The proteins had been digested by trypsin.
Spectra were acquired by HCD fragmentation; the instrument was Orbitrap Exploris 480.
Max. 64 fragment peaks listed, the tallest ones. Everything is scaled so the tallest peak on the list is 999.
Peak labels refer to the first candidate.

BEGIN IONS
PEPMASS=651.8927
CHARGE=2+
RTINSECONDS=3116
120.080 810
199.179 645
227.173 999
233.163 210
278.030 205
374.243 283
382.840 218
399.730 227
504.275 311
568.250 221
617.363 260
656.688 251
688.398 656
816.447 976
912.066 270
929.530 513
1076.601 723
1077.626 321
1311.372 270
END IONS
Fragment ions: 504.275 is y4, 617.363 is y5, 688.398 is y6, 816.447 is y7, 929.530 is y8, 1076.601 is y9, 227.173 is b2, 374.243 is b3, 399.730 is y7-H2O 2+, 199.179 is a2, 120.080 is F immonium
Sequences that fit:
#1 LLFIQAIETVR: near certain
Formula: C61H103N15O16; Calculated mass: 1301.7707 Da; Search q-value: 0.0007; Observed mass: 1301.771 Da; Residues the ladder does not order: E8-R11